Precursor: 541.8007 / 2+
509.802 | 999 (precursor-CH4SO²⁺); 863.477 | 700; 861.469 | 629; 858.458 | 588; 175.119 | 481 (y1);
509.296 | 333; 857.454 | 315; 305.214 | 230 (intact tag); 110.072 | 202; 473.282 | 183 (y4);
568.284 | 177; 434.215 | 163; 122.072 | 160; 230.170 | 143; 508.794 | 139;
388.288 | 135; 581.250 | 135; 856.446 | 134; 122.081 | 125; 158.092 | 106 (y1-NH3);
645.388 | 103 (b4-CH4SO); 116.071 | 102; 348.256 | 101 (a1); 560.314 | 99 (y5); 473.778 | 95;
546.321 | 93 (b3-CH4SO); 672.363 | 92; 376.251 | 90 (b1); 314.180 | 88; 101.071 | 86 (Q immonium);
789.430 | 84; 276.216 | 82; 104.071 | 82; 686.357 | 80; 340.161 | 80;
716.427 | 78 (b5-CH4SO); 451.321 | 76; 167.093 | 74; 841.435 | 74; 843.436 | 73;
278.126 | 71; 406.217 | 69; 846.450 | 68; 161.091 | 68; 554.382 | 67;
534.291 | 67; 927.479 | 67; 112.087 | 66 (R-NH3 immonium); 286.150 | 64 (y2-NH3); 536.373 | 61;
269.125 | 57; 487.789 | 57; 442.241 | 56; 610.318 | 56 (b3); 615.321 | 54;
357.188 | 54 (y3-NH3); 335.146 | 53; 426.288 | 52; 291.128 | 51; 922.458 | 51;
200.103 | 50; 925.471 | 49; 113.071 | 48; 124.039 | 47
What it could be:
1. (+304.21)-AM(+15.99)SVAQR (confidence 60%)

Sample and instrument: Organism: Homo sapiens. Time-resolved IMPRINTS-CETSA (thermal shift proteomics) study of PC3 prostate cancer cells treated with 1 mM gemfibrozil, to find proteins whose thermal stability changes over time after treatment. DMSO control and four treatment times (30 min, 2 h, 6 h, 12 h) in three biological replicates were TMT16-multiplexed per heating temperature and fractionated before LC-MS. PC3 cells treated with gemfibrozil or DMSO, heat-challenged at several temperatures, soluble proteins digested, TMT16 labelled and pooled per temperature, fractionated offline, analysed on a Q Exactive. Sample conditions: strain: PC3; fraction: 5. Digest: trypsin. Spectra were recorded on Q Exactive using HCD fragmentation.